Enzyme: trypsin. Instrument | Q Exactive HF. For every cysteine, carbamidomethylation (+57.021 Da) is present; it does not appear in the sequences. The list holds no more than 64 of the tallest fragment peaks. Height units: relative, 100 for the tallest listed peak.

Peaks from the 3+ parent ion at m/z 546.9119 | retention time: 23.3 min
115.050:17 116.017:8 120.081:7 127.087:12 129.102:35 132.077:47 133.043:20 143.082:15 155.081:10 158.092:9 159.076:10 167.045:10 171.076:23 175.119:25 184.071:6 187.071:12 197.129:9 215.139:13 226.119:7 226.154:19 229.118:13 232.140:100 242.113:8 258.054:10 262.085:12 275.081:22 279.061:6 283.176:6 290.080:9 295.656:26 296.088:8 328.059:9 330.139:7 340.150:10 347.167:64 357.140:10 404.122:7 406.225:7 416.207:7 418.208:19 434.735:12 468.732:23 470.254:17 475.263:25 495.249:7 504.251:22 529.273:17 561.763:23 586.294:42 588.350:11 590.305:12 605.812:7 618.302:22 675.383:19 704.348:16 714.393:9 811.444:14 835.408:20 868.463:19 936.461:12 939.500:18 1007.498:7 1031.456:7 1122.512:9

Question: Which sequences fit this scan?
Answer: NCELDATCSIKN[Deamidated]GR 99%

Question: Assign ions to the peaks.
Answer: 133.043: immonium C(cam); 158.092: y1-17; 159.076: int DA-28; 175.119: y1; 187.071: int DA; 229.118: int LD; 232.140: y2; 258.054: b2-17; 262.085: int TC; 275.081: b2; 290.080: int CE; 330.139: y3-17; 347.167: y3; 404.122: b3; 418.208: y7^2; 468.732: y8^2; 475.263: y4; 495.249: y9-18^2; 504.251: y9^2; 561.763: y10^2; 588.350: y5; 618.302: y11^2; 675.383: y6; 835.408: y7; 936.461: y8; 1007.498: y9; 1122.512: y10

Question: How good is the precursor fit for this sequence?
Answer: Theory gives m/z 546.9119; the error is then +0.1 ppm.

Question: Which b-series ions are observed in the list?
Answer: b2 and b3.